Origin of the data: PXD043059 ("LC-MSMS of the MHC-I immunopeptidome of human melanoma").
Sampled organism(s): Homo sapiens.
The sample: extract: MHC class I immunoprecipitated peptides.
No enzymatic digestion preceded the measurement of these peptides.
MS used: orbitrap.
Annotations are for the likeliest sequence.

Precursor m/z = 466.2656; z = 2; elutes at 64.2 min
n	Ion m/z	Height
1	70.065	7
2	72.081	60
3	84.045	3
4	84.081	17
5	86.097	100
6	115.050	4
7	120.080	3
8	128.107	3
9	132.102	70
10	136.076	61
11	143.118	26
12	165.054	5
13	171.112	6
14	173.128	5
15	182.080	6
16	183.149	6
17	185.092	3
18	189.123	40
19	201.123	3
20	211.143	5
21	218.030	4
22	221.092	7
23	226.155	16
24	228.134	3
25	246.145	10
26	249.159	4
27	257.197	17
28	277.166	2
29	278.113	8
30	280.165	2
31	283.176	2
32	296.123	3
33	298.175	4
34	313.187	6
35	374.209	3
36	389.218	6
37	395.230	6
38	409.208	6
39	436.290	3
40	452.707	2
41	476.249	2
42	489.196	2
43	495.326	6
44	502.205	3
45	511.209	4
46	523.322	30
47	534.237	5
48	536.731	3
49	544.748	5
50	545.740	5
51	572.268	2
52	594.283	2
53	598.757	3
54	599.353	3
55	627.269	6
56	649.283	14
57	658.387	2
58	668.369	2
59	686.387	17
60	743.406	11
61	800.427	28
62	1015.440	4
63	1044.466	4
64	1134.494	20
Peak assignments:
y1+: 132.10
y2+: 189.12
y3+: 246.15
y4+: 409.21
b2+: 226.16
b3+: 313.19
b5+: 523.32
b6+: 686.39
b7+: 743.41
b8+: 800.43
y2-H2O+: 171.11
y3-H2O+: 228.13
a5+: 495.33
a6+: 658.39
int. GG: 115.05
int. PI-CO: 183.15
int. PS: 185.09
int. PI: 211.14
int. YG: 221.09
int. YGG: 278.11
int. SPI-H2O: 280.17
int. SPI: 298.18
int. PIY: 374.21
int. PSPI: 395.23
imm. P: 70.07
imm. K-NH3: 84.08
imm. L/I: 86.10
imm. Y: 136.08
Putative IDs:
#1 KPSPIYGGL (firm, 99%)
Modifications: none; Elemental formula: C44H70N10O12; Precursor error: -0.9 ppm; Share of listed intensity explained: 66%; Cleavages seen: 6 of 8; Organism: Homo sapiens; Measured neutral mass: 930.517 Da